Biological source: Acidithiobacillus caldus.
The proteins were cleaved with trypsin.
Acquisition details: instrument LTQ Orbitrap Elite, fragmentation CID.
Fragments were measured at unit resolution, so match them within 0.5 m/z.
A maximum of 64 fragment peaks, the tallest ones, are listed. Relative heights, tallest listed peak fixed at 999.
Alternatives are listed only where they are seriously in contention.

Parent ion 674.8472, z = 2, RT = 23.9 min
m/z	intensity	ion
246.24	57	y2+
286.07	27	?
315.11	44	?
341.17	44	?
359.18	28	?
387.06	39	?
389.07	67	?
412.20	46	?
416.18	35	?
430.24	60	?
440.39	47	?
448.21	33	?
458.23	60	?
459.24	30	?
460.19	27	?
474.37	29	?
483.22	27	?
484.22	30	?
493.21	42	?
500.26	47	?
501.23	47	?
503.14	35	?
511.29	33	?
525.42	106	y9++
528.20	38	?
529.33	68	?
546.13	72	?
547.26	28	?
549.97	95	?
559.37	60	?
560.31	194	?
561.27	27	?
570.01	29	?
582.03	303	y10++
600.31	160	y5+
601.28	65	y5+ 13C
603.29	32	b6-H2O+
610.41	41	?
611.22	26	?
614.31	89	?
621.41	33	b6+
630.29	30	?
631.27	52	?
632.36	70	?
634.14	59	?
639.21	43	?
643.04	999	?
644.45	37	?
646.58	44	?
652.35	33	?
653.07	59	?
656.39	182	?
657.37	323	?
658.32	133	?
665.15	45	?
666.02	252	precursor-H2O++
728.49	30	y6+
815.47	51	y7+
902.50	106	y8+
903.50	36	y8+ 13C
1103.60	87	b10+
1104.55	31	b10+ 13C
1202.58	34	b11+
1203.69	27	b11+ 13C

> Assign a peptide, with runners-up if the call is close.
* GELM[+15.9949]SSKPQEVK (0.99)

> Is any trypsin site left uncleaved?
There are none.